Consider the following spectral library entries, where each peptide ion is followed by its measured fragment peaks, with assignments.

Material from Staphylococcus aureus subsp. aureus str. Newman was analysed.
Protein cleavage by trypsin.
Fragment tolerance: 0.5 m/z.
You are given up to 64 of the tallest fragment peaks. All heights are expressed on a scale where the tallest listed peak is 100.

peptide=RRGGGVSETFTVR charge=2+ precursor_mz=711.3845
255.12 3
262.13 1
268.11 1
296.28 3 b2-NH3
299.05 1
313.25 2 b2
322.23 2
323.19 2
351.16 3
376.26 2
377.18 1
391.86 1
396.34 1
409.14 2
422.28 2
427.21 2
452.45 2
468.21 2
497.38 2
522.28 3 y4
548.44 3
557.16 4
560.95 3
565.37 3 b6-H2O
595.96 4
605.39 5 y5-H2O
614.21 7
623.40 13 y5
624.57 18 b12^2+ or y12-H2O^2+
633.39 86 y12^2+
680.52 18
681.53 65
689.44 31
690.50 42
693.52 56
694.41 45
702.67 100 precursor-H2O^2+
703.41 16
782.40 3 b8-NH3
799.49 3 b8
800.48 3
817.41 3
821.47 2
839.57 4 y7
840.58 2 y7 13C
849.41 4
891.10 2
938.64 2 y8
954.55 1
980.69 1
1052.61 1
1065.66 2
1091.77 2
1109.63 11 y11
1110.66 3 y11 13C
1122.68 2
1130.68 2 b11-H2O
1135.57 1
1219.86 1
1230.80 4 b12-NH3
1247.78 3
1248.88 2
1265.76 3 y12
1266.69 2 y12 13C
Posterior probability: 99%

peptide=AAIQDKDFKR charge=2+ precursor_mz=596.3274
175.14 3 y1
211.23 3
242.20 3
244.04 3
256.41 4 b3
301.16 3
302.17 3
303.16 5
314.26 3
333.22 7
347.23 4
357.18 8
378.40 3
384.25 4 b4
394.33 6
414.47 4
423.46 38
432.41 5 y3-H2O
450.40 36 y3
451.30 6 y3 13C
460.08 38 y7-H2O^2+
465.36 8
468.70 12
499.32 12 b5
503.43 10
507.93 9
525.41 69 y8^2+
552.65 17
560.70 24
565.43 34 y4
578.42 59
579.38 14
584.09 27
587.19 100 precursor-H2O^2+
587.96 24
651.50 8
652.48 4
689.55 5
690.50 8
691.50 9
693.55 42 y5
694.55 7 y5 13C
724.58 10
742.53 22 b7
760.46 8
780.55 9
789.65 7
790.61 11 y6-H2O
791.64 7 y6-H2O 13C
808.52 39 y6
816.46 6
845.58 5
846.60 2
858.66 2
889.58 5 b8
918.59 3 y7-H2O
919.69 8
929.65 5
936.63 26 y7
937.64 3 y7 13C
988.61 2
1017.67 18 b9
1018.79 3 b9 13C
1049.75 4 y8
Posterior probability: 99%

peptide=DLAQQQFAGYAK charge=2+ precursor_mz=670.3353
201.09 7
218.21 7 y2
229.13 8 b2
283.13 15
284.22 7
300.24 9 b3
311.01 6
381.37 7 y3
425.25 6
427.35 13
428.30 15 b4
438.36 32 y4
456.50 8
509.32 29 y5
511.74 21
520.91 19 y9^2+
535.05 16
539.41 14 b5-NH3
547.78 22
556.37 96 b5
585.50 17
590.38 21
606.41 17
652.47 92
653.48 20
656.45 37 y6
657.83 24
658.47 29
661.08 100 precursor-H2O^2+
709.76 20
710.54 7
719.50 23
720.53 9
755.58 8
767.58 8 y7-NH3
783.68 8
784.56 47 y7
812.30 10
814.65 8
827.56 10
831.50 10 b7
848.42 11
884.79 15
895.58 14 y8-NH3
902.48 22 b8
912.50 83 y8
939.61 16
940.65 18
941.69 18
959.59 9 b9
1011.68 6
1027.60 34
1028.66 59
1029.68 16
1040.16 6
1040.79 24 y9
1054.69 7
1068.65 9
1094.67 8
1104.66 6 b10-H2O
1111.67 18 y10
1122.64 19 b10
1167.73 7
1193.77 18 b11
Posterior probability: 99%